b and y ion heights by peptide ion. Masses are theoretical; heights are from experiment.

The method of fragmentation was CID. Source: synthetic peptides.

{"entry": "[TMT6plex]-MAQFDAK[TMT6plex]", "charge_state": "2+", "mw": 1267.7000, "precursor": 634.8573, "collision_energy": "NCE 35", "masses": [361.21,376.28,432.25,447.31,560.31,562.34,707.37,709.41,822.40,837.47,893.44,908.50], "heights": [190,90,140,999,180,120,80,160,849,120,50,240], "ion": ["b(1)","y(1)","b(2)","y(2)","b(3)","y(3)","b(4)","y(4)","b(5)","y(5)","b(6)","y(6)"]}

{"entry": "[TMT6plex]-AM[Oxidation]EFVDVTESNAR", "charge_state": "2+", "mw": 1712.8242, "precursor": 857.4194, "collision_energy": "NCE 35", "masses": [301.21,360.20,447.23,448.24,576.27,577.29,677.32,707.32,724.35,776.39,823.42,891.42,938.45,990.49,1037.52,1137.55,1138.57,1266.60,1267.61,1354.64,1413.63,1468.68,1539.72], "heights": [130,20,270,80,60,130,100,20,80,999,140,170,649,100,110,210,160,80,160,20,60,20,60], "ion": ["b(1)","y(3)","y(4)","b(2)","y(5)","b(3)","y(6)","y(12)^2","b(4)","y(7)","b(5)","y(8)","b(6)","y(9)","b(7)","y(10)","b(8)","y(11)","b(9)","b(10)","y(12)","b(11)","b(12)"]}

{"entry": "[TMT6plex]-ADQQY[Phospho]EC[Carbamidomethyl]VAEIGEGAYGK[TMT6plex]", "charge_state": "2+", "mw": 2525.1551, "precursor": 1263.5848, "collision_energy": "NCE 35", "masses": [376.28,416.23,433.30,544.29,596.36,667.40,672.35,724.42,741.88,806.40,853.46,910.48,915.38,927.91,991.94,1023.57,1044.42,1055.97,1113.48,1152.61,1204.45,1223.65,1303.52,1322.72,1374.56,1482.75,1503.60,1611.79,1616.69,1673.71,1802.75,1854.82,1859.77,1930.81], "heights": [40,100,50,30,80,20,50,170,10,10,30,430,70,20,40,220,110,30,60,180,140,999,110,60,140,80,200,50,210,40,80,30,10,40], "ion": ["y(1)","b(2)","y(2)","b(3)","y(3)","y(4)","b(4)","y(5)","y(12)^2","y(13)^2","y(6)","y(7)","b(5)","y(14)^2","y(15)^2","y(8)","b(6)","y(16)^2","y(17)^2","y(9)","b(7)","y(10)","b(8)","y(11)","b(9)","y(12)","b(10)","y(13)","b(11)","b(12)","b(13)","y(14)","b(14)","b(15)"]}

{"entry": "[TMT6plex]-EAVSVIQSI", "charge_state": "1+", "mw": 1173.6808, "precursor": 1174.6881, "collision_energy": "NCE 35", "masses": [359.21,430.25,529.32,616.35,715.42,828.50,956.56,1043.59], "heights": [80,150,380,490,779,999,859,450], "ion": ["b(1)","b(2)","b(3)","b(4)","b(5)","b(6)","b(7)","b(8)"]}